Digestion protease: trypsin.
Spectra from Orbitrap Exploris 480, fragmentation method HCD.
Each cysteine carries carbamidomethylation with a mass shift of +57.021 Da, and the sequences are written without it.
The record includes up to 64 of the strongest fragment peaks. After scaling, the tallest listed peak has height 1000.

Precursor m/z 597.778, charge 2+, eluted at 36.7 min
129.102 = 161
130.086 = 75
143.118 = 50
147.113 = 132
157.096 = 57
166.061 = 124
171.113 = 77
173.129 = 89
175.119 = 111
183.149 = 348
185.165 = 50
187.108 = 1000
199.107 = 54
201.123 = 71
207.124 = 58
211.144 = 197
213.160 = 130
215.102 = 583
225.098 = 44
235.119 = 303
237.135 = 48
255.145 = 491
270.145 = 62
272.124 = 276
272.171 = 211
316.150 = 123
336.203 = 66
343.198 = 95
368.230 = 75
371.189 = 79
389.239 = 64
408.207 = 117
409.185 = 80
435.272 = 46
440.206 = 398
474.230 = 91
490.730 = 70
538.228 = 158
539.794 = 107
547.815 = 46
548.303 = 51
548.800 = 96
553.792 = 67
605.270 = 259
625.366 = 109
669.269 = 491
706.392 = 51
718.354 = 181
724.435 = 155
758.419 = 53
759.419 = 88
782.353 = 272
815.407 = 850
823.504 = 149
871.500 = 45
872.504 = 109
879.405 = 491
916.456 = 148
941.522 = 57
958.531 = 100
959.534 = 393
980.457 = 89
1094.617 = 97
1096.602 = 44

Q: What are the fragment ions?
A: a(2) = 187.108; y(7)-CH4SO = 815.407; b(2) = 215.102; y(5) = 669.269; y(7) = 879.405; y(7)++ = 440.206; y(6) = 782.353; y(5)-CH4SO = 605.270; y(6)-CH4SO = 718.354; y(4) = 538.228; y(8)-CH4SO = 916.456; b(3) = 316.150; y(7)-CH4SO++ = 408.207; y(1) = 175.119; y(4)-CH4SO = 474.230; y(8) = 980.457; y(3) = 409.185; y(8)++ = 490.730

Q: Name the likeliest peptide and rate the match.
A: {"DVTPLMESM[Oxidation]R": 0.99}